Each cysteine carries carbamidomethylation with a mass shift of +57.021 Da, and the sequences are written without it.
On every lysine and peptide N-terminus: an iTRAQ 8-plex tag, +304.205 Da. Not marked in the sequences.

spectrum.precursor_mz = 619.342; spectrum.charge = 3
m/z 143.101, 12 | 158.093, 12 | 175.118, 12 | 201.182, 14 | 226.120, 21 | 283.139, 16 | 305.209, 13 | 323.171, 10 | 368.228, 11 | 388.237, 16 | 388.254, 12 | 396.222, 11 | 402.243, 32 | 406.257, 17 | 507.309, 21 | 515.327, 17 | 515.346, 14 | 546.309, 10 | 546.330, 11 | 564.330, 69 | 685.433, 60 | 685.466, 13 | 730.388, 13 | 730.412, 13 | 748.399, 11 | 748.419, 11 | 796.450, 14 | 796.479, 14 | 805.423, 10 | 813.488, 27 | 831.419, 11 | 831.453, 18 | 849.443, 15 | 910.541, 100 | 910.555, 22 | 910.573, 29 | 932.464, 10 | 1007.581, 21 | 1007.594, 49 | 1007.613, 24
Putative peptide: TTGPSTPPQGLLGLGR
Estimated probability: 99%
Modifications: only the fixed ones; Formula: C74[13C]7H138N23[15N]O25; Matched intensity: 64%; Neutral mass: 1855.004 Da; Order not shown by the fragments: P4-S5, G10-L11, G13-G15
Matched peaks: y9 at 910.541, b3 at 564.330, y7 at 685.433, y10 at 1007.594, y4 at 402.243, y8 at 813.488, int(PQ) at 226.120, b2 at 507.309, b6-18 at 831.453, y5 at 515.327, b1 at 406.257, int(PQG) at 283.139, tag ion at 305.209, b5-18 at 730.388, y1 at 175.118, y1-17 at 158.093, int(PQGL) at 396.222, b5 at 748.419, b3-18 at 546.309, int(PPQ) at 323.171

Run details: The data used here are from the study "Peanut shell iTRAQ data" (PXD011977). Organism: Arachis hypogaea. Recorded for this sample: run type: fraction series; material: shell; extract: high-pH reversed-phase peptide fraction; itraq channels: mixed treatment conditions. The sample was digested using trypsin. For these measurements the instrument was TripleTOF 5600.